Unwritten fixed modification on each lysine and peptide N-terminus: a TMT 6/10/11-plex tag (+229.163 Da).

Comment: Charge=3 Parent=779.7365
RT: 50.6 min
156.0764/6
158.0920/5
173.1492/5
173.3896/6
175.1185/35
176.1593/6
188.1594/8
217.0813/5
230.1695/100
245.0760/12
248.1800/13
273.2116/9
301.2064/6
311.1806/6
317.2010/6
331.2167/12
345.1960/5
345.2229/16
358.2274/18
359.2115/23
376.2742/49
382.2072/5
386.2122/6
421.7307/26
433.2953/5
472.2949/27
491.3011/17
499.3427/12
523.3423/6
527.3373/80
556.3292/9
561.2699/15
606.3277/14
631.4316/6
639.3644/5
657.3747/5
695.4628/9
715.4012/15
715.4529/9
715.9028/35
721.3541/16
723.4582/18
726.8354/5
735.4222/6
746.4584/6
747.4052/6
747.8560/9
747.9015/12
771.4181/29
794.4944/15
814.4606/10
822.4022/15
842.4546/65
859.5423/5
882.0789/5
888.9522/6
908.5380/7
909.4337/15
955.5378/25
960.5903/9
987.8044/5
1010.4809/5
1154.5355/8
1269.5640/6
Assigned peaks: 230.1695 is whole tag, 358.2274 is b1, 376.2742 is y1, 491.3011 is y2, 556.3292 is b3, 606.3277 is y3, 639.3644 is b4-H2O, 657.3747 is b4, 721.3541 is y4, 771.4181 is b5, 814.4606 is a6, 822.4022 is y5, 842.4546 is b6, 909.4337 is y6, 955.5378 is b7, 1010.4809 is y7, 1154.5355 is y9, 1269.5640 is y10
Proposed sequence: QPTTNAILDGSTSTDDDK
Chance of being right: 90%
Monoisotopic mass: 2336.1749 Da | Bond coverage: 15 of 17 | Order taken from the database: P2-T3, G10-S11

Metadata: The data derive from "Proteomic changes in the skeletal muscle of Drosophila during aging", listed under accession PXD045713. Sampled organism(s): Drosophila melanogaster. The sample: run type: fraction series; strain: w1118; material: thorax (skeletal muscle), male; mixed conditions: age 1 week and 8 weeks; fraction: 4. Proteolysis: trypsin. For these measurements the instrument was Orbitrap Fusion and fragmentation was done by HCD.